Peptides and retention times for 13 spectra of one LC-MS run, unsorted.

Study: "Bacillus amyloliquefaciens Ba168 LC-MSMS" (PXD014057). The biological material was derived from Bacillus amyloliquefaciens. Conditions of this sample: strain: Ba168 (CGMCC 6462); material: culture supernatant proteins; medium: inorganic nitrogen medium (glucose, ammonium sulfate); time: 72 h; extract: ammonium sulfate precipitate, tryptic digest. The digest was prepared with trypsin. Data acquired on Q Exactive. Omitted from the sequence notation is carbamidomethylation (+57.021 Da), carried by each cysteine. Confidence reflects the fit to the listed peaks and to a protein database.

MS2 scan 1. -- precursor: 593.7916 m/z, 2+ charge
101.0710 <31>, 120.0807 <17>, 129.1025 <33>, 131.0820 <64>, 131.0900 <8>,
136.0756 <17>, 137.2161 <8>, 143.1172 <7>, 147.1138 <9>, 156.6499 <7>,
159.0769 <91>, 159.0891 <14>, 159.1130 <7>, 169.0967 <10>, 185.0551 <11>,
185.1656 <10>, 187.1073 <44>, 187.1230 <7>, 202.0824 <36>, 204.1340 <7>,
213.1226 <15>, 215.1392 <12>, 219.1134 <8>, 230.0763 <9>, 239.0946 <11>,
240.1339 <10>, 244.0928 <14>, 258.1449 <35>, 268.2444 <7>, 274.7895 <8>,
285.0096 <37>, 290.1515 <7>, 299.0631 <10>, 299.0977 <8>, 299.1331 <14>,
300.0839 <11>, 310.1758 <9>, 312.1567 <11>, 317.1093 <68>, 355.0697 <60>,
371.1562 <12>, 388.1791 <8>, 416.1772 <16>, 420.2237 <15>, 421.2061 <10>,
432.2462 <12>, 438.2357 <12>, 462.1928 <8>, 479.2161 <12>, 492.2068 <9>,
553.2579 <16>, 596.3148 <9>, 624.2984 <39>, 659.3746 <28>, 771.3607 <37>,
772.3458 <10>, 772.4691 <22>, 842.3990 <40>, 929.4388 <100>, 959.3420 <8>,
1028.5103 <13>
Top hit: SAVSAFADQYK (confidence 99%)
Labelled peaks: 929.4388 y(8)+; 159.0769 b(2)+; 131.0820 a(2)+; 187.1073 int(VS); 842.3990 y(7)+; 624.2984 y(5)+; 771.3607 y(6)+; 258.1449 b(3)+; 129.1025 y(1)-H2O+; 101.0710 immonium Q; 136.0756 immonium Y; 120.0807 immonium F; 553.2579 y(4)+; 420.2237 y(3)-H2O+; 244.0928 int(DQ); 1028.5103 y(9)+; 438.2357 y(3)+; 421.2061 y(3)-NH3+; 169.0967 int(VS-H2O); 240.1339 b(3)-H2O+; 147.1138 y(1)+; 310.1758 y(2)+; 219.1134 int(AF); 159.1130 int(VS-CO); 290.1515 int(AFA)
RT (min): 46.2

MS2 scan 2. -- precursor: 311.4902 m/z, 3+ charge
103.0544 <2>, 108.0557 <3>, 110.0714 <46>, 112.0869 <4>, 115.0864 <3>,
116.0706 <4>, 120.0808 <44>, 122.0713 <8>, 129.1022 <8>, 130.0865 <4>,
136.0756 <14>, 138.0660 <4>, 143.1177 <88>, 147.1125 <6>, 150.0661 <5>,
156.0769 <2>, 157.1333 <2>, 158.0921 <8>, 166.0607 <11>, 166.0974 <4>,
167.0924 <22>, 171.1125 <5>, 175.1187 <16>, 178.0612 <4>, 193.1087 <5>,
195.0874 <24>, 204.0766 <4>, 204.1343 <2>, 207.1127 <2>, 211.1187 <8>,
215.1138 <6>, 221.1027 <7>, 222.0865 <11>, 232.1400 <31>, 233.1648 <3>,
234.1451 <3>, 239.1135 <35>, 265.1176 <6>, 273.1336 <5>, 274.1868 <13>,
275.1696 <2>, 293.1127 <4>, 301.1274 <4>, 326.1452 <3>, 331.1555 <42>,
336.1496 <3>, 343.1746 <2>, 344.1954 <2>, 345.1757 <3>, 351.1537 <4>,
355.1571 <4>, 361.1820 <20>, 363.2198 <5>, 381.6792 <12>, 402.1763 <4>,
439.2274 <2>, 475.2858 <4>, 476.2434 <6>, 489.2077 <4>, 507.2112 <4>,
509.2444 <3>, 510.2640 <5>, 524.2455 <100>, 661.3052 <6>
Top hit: GITHYEGR (confidence 99%)
Labelled peaks: 524.2455 y(4)+; 143.1177 a(2)+; 110.0714 immonium H; 331.1555 y(5)++; 239.1135 int(TH); 232.1400 y(2)+; 361.1820 y(3)+; 175.1187 y(1)+; 136.0756 immonium Y; 381.6792 y(6)++; 158.0921 y(1)-NH3+; 211.1187 int(TH-CO); 221.1027 int(TH-H2O); 215.1138 y(2)-NH3+; 265.1176 int(YE-CO); 661.3052 y(5)+; 273.1336 int(HY-CO); 171.1125 b(2)+; 112.0869 immonium R-NH3; 301.1274 int(HY); 293.1127 int(YE); 402.1763 int(THY); 343.1746 y(3)-H2O+
RT (min): 16.7

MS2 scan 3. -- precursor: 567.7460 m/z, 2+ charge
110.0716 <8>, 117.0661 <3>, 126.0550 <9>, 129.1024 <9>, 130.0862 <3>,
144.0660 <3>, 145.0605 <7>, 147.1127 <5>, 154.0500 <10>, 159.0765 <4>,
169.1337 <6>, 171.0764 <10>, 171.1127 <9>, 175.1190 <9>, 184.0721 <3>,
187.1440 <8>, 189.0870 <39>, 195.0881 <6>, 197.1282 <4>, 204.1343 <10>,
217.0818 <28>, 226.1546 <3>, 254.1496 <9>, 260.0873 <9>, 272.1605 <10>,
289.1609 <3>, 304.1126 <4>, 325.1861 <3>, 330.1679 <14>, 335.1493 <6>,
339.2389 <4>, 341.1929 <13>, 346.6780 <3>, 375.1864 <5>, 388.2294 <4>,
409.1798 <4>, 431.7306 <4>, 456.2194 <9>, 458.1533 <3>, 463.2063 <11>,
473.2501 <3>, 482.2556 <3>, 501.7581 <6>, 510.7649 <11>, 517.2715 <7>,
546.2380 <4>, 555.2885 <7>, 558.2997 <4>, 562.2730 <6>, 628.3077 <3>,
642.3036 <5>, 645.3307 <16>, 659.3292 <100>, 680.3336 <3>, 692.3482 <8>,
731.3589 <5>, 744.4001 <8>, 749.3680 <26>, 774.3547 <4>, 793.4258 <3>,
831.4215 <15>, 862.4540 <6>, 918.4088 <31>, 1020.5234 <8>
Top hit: SESGDPVQCR (confidence 99%)
Labelled peaks: 659.3292 y(5)+; 189.0870 a(2)+; 918.4088 y(8)+; 217.0818 b(2)+; 330.1679 y(5)++; 463.2063 y(3)+; 260.0873 int(SGD); 175.1190 y(1)+; 562.2730 y(4)+; 169.1337 int(PV-CO); 335.1493 y(2)+; 642.3036 y(5)-NH3+; 774.3547 y(6)+; 197.1282 int(PV); 304.1126 b(3)+; 458.1533 b(5)-H2O+; 325.1861 int(PVQ)
Probable second peptide in the scan: GSGTSVQEVNR, charge 2, m/z 567.28; its peaks: 145.0605 b(2)+; 289.1609 y(2)+; 388.2294 y(3)+; 517.2715 y(4)+; 645.3307 y(5)+; 744.4001 y(6)+
RT (min): 16.7

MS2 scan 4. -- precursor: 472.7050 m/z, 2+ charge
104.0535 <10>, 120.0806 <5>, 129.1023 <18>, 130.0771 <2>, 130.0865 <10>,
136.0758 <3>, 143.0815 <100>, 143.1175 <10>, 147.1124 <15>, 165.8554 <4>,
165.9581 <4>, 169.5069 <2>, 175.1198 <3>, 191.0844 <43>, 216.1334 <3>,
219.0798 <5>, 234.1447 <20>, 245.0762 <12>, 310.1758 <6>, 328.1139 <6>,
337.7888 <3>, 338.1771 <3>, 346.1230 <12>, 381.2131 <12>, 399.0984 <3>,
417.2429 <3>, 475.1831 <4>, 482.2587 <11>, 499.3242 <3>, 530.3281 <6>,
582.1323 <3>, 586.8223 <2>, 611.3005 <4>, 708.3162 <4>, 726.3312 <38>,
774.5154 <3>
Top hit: SMDETFSK (confidence 99%)
Labelled peaks: 191.0844 a(2)+; 726.3312 y(6)+; 234.1447 y(2)+; 129.1023 y(1)-H2O+; 147.1124 y(1)+; 381.2131 y(3)+; 245.0762 int(DE); 346.1230 int(DET); 482.2587 y(4)+; 130.0865 y(1)-NH3+; 104.0535 immonium M; 328.1139 int(DET-H2O); 120.0806 immonium F; 219.0798 b(2)+; 708.3162 y(6)-H2O+; 611.3005 y(5)+; 216.1334 y(2)-H2O+
RT (min): 25.5

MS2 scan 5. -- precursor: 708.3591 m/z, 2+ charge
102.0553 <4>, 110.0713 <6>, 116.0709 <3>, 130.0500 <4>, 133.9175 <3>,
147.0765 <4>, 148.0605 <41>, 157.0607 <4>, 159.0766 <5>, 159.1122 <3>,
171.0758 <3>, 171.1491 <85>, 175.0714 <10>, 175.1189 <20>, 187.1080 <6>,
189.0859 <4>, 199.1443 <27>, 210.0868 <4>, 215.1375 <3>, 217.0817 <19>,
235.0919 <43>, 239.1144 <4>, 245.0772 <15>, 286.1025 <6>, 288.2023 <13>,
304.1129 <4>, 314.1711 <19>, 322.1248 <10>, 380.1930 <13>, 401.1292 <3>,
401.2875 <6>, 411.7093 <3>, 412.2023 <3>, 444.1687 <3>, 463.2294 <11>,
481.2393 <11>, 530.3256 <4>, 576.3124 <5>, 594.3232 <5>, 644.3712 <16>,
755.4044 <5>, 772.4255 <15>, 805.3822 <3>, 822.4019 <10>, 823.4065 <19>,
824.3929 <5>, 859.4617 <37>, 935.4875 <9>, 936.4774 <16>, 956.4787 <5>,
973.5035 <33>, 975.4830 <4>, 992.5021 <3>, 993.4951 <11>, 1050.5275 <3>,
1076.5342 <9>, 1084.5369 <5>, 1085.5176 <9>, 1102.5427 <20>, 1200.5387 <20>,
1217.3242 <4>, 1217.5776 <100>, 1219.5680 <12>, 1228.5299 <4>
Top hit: VVDENSQNELLR (confidence 99%)
Labelled peaks: 1217.5776 y(10)+; 171.1491 a(2)+; 859.4617 y(7)+; 973.5035 y(8)+; 199.1443 b(2)+; 1102.5427 y(9)+; 175.1189 y(1)+; 1200.5387 y(10)-NH3+; 314.1711 b(3)+; 217.0817 int(DE-CO); 644.3712 y(5)+; 772.4255 y(6)+; 245.0772 int(DE); 288.2023 y(2)+; 1085.5176 y(9)-NH3+; 401.2875 y(3)+; 1084.5369 y(9)-H2O+; 755.4044 y(6)-NH3+; 956.4787 y(8)-NH3+; 102.0553 immonium E; 530.3256 y(4)+
RT (min): 36.4

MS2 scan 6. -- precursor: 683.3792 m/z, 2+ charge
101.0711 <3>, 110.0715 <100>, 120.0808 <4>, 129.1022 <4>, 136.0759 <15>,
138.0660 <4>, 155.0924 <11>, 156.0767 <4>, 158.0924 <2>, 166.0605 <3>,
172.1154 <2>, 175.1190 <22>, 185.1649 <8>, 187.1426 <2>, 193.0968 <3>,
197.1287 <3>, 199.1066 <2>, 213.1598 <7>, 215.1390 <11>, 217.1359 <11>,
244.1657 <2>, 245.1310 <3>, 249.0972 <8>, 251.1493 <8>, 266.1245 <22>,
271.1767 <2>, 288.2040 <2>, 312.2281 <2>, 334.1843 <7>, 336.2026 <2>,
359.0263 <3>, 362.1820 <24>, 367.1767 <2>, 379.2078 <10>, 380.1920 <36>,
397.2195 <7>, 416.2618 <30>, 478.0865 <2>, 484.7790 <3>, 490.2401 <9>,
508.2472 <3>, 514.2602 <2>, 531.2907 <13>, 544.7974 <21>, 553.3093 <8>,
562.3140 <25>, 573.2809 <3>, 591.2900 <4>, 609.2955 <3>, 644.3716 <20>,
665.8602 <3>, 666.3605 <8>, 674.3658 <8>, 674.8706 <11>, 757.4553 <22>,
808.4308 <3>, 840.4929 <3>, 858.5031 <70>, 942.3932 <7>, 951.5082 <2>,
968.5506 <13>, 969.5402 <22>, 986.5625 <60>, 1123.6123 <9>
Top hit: ELHQTLLDQIR (confidence 99%)
Labelled peaks: 110.0715 immonium H; 858.5031 y(7)+; 986.5625 y(8)+; 380.1920 b(3)+; 416.2618 y(3)+; 562.3140 y(9)++; 362.1820 b(3)-H2O+; 757.4553 y(6)+; 266.1245 int(HQ); 175.1190 y(1)+; 969.5402 y(8)-NH3+; 644.3716 y(5)+; 531.2907 y(4)+; 968.5506 y(8)-H2O+; 215.1390 a(2)+; 674.8706 prec-NH3++; 379.2078 int(LHQ); 1123.6123 y(9)+; 490.2401 b(4)-H2O+; 553.3093 y(9)-H2O++; 674.3658 prec-H2O++; 251.1493 int(LH); 591.2900 b(5)-H2O+; 508.2472 b(4)+; 101.0711 immonium Q; 484.7790 y(8)-H2O++; 840.4929 y(7)-H2O+; 609.2955 b(5)+; 158.0924 y(1)-NH3+; 271.1767 y(2)-NH3+; 514.2602 y(4)-NH3+; 288.2040 y(2)+
RT (min): 51.1

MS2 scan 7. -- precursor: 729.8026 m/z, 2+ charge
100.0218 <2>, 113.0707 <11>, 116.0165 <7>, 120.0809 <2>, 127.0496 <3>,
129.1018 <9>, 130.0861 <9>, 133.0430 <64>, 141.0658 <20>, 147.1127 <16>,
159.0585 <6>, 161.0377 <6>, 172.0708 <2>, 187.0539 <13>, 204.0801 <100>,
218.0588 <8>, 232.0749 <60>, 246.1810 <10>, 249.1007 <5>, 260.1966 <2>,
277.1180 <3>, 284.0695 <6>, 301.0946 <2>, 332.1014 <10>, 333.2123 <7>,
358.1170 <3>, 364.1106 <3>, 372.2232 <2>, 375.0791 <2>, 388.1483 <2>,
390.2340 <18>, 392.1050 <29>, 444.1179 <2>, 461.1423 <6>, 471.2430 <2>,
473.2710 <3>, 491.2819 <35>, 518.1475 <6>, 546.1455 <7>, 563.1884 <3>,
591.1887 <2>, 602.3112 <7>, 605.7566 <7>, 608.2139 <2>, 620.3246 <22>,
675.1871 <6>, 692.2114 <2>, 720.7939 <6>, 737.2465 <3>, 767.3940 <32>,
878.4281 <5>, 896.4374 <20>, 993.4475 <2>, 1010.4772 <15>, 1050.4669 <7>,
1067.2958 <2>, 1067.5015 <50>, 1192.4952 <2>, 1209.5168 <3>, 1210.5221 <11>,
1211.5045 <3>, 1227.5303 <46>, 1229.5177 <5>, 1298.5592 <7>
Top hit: CACGNEFETGSVK (confidence 99%)
Labelled peaks: 204.0801 a(2)+; 133.0430 a(1)+; 232.0749 b(2)+; 1067.5015 y(10)+; 1227.5303 y(11)+; 491.2819 y(5)+; 767.3940 y(7)+; 392.1050 b(3)+; 620.3246 y(6)+; 896.4374 y(8)+; 390.2340 y(4)+; 147.1127 y(1)+; 1010.4772 y(9)+; 332.1014 int(CGN); 246.1810 y(2)+; 129.1018 y(1)-H2O+; 130.0861 y(1)-NH3+; 218.0588 int(CG); 605.7566 y(11)-NH3++; 546.1455 b(5)-NH3+; 1050.4669 y(10)-NH3+; 1298.5592 y(12)+; 333.2123 y(3)+; 602.3112 y(6)-H2O+; 461.1423 int(CGNE); 675.1871 b(6)-NH3+; 720.7939 prec-H2O++; 878.4281 y(8)-H2O+; 473.2710 y(5)-H2O+; 364.1106 a(3)+; 1209.5168 y(11)-H2O+; 277.1180 int(EF); 993.4475 y(9)-NH3+; 372.2232 y(4)-H2O+; 172.0708 int(GN); 120.0809 immonium F; 692.2114 b(6)+
RT (min): 30.0

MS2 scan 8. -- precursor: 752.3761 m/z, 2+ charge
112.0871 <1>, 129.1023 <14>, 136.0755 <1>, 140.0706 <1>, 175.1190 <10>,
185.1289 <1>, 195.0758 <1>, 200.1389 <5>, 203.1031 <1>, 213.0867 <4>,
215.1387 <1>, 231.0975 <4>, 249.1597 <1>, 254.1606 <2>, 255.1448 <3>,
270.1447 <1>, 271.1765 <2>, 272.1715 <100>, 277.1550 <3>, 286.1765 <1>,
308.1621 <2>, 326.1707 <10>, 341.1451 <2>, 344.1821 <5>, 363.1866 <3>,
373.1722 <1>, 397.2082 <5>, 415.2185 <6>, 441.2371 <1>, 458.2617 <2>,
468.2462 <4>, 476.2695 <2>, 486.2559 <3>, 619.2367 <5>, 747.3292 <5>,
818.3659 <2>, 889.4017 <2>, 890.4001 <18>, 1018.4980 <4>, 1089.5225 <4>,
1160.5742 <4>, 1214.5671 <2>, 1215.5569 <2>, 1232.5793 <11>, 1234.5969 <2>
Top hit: ETLAAKPNEYDPR (confidence 99%)
Labelled peaks: 272.1715 y(2)+; 890.4001 y(7)+; 1232.5793 b(11)+; 326.1707 b(3)-H2O+; 175.1190 y(1)+; 415.2185 b(4)+; 344.1821 b(3)+; 200.1389 int(AK); 619.2367 int(PNEYD); 397.2082 b(4)-H2O+; 231.0975 b(2)+; 1089.5225 y(9)+; 213.0867 b(2)-H2O+; 1160.5742 y(10)+; 468.2462 b(5)-H2O+; 1018.4980 y(8)+; 255.1448 y(2)-NH3+; 486.2559 b(5)+; 458.2617 a(5)+; 1215.5569 b(11)-NH3+; 254.1606 y(2)-H2O+; 341.1451 int(PNE); 271.1765 int(AAK); 1214.5671 b(11)-H2O+; 286.1765 int(TLA); 185.1289 int(LA); 136.0755 immonium Y; 112.0871 immonium R-NH3; 203.1031 a(2)+; 215.1387 int(TL)
RT (min): 29.9

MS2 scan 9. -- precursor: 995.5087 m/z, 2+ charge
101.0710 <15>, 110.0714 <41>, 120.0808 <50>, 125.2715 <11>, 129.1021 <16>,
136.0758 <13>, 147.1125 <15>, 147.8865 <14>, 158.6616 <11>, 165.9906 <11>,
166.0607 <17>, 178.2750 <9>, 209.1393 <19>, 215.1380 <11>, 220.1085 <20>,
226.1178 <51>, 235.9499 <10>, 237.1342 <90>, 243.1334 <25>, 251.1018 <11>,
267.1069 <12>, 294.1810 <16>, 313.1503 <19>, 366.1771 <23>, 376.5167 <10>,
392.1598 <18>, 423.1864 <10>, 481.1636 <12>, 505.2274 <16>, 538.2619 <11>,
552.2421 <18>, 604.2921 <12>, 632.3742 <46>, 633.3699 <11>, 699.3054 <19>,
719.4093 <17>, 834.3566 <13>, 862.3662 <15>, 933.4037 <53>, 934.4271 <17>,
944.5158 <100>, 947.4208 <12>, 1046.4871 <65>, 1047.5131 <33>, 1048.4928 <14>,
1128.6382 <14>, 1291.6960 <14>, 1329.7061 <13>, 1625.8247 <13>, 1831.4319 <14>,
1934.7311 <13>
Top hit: VHEGEFYALPQSPQIFK (confidence 99%)
Labelled peaks: 944.5158 y(8)+; 237.1342 b(2)+; 1046.4871 b(9)+; 933.4037 b(8)+; 226.1178 int(PQ); 120.0808 immonium F; 632.3742 y(5)+; 110.0714 immonium H; 366.1771 b(3)+; 313.1503 int(PQS); 699.3054 b(6)+; 209.1393 a(2)+; 552.2421 b(5)+; 719.4093 y(6)+; 129.1021 y(1)-H2O+; 294.1810 y(2)+; 101.0710 immonium Q; 862.3662 b(7)+; 147.1125 y(1)+; 1128.6382 y(10)+; 1291.6960 y(11)+; 136.0758 immonium Y; 267.1069 int(HE); 538.2619 int(PQSPQ)
RT (min): 54.2

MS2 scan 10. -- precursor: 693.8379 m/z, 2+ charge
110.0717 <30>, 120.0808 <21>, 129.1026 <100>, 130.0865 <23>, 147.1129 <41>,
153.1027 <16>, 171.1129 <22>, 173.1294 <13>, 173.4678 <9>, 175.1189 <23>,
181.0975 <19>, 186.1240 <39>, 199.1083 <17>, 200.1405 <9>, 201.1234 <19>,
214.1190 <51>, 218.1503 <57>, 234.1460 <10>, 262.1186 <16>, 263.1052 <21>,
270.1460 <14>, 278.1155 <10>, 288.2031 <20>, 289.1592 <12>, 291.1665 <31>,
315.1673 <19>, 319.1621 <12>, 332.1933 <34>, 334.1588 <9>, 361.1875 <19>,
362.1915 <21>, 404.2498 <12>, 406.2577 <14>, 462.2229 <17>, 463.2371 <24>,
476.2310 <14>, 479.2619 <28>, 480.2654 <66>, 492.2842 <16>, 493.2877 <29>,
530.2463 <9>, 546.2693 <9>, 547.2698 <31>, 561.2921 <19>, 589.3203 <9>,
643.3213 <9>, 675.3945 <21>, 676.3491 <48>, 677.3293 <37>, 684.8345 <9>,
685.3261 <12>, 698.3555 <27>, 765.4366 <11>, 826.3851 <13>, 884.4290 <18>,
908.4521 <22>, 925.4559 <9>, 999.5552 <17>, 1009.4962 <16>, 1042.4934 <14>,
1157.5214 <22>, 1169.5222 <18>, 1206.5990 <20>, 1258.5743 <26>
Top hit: KTDSAWHVEDAK (confidence 99%)
Labelled peaks: 129.1026 y(1)-H2O+; 218.1503 y(2)+; 147.1129 y(1)+; 110.0717 immonium H; 698.3555 y(6)+; 1258.5743 y(11)+; 463.2371 b(8)++; 130.0865 y(1)-NH3+; 1157.5214 y(10)+; 561.2921 y(5)+; 201.1234 y(2)-NH3+; 315.1673 y(3)-H2O+; 884.4290 y(7)+; 1169.5222 b(10)+; 462.2229 y(4)+; 1042.4934 y(9)+; 826.3851 b(7)+; 685.3261 prec-NH3++; 684.8345 prec-H2O++; 200.1405 y(2)-H2O+; 925.4559 b(8)+
RT (min): 21.4

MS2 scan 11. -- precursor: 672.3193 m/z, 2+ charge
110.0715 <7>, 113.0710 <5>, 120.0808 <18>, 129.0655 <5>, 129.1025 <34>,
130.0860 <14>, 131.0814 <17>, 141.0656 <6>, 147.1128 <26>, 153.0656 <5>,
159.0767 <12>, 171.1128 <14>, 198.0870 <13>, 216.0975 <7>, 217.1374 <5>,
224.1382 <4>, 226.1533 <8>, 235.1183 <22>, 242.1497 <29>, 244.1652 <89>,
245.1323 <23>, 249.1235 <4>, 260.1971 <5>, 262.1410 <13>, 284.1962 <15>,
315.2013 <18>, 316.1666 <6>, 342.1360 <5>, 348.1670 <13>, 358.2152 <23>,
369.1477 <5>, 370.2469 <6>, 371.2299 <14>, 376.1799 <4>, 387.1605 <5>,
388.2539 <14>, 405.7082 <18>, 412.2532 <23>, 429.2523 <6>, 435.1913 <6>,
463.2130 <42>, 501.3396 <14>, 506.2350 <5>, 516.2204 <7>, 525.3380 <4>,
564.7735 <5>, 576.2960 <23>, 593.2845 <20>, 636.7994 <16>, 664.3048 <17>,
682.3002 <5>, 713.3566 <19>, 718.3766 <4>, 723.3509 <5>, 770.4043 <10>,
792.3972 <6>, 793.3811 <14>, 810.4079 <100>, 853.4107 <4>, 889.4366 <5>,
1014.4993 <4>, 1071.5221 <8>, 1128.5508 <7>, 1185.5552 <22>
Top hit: ASGGGGFPHLSNDK (confidence 99%)
Labelled peaks: 810.4079 y(7)+; 463.2130 y(4)+; 129.1025 y(1)-H2O+; 147.1128 y(1)+; 576.2960 y(5)+; 1185.5552 y(12)+; 235.1183 int(PH); 593.2845 y(12)++; 713.3566 y(6)+; 120.0808 immonium F; 405.7082 y(7)++; 131.0814 a(2)+; 664.3048 int(PHLSND); 636.7994 y(13)++; 793.3811 y(7)-NH3+; 130.0860 y(1)-NH3+; 198.0870 b(3)-H2O+; 262.1410 y(2)+; 159.0767 b(2)+; 1071.5221 y(10)+; 516.2204 b(7)-H2O+; 216.0975 b(3)+; 1128.5508 y(11)+; 110.0715 immonium H; 141.0656 b(2)-H2O+; 792.3972 y(7)-H2O+; 369.1477 b(6)-H2O+; 564.7735 y(11)++; 387.1605 b(6)+; 376.1799 y(3)+; 1014.4993 y(9)+
RT (min): 32.0

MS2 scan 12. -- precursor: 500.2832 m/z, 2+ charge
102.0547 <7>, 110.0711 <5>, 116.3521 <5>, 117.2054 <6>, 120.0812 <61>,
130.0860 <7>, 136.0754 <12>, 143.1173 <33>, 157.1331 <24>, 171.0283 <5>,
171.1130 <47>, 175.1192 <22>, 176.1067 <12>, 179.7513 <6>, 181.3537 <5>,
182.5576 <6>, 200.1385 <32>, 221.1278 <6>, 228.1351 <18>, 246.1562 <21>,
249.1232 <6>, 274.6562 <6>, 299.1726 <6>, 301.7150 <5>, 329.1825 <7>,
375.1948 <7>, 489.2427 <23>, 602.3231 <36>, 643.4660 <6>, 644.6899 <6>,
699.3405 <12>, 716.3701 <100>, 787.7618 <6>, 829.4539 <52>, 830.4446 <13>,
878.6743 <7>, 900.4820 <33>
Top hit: VAINLNEAR (confidence 99%)
Labelled peaks: 716.3701 y(6)+; 829.4539 y(7)+; 171.1130 b(2)+; 602.3231 y(5)+; 143.1173 a(2)+; 200.1385 int(IN-CO); 489.2427 y(4)+; 175.1192 y(1)+; 246.1562 y(2)+; 228.1351 int(IN); 699.3405 y(6)-NH3+; 375.1948 y(3)+; 102.0547 immonium E; 299.1726 int(AIN)
RT (min): 38.3

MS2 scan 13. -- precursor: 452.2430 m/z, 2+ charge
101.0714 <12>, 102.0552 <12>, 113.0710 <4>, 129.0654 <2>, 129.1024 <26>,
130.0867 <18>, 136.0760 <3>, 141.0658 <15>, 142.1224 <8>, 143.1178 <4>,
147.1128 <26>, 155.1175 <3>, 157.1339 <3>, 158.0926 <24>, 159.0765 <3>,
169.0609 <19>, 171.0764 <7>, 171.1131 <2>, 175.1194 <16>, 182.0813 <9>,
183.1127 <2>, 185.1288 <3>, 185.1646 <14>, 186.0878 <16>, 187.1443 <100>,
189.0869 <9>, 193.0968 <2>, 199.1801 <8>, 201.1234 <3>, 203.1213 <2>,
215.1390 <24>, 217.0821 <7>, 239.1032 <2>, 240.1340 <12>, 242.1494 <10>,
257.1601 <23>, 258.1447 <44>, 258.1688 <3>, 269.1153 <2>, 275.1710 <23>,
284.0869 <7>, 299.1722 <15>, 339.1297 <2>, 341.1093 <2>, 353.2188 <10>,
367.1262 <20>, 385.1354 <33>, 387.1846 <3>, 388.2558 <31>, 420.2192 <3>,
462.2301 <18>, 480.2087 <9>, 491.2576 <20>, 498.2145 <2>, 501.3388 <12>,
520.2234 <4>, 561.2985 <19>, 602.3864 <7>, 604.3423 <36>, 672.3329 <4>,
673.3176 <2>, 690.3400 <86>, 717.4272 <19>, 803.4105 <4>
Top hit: EGDTLIQK (confidence 99%)
Labelled peaks: 258.1447 y(2)-NH3+; 385.1354 b(4)-H2O+; 388.2558 y(3)+; 147.1128 y(1)+; 129.1024 y(1)-H2O+; 257.1601 y(2)-H2O+; 275.1710 y(2)+; 169.0609 b(2)-H2O+; 130.0867 y(1)-NH3+; 501.3388 y(4)+; 102.0552 a(1)+; 101.0714 immonium Q; 284.0869 b(3)-H2O+; 602.3864 y(5)+; 387.1846 int(GDTL); 159.0765 a(2)+; 498.2145 b(5)-H2O+
RT (min): 21.6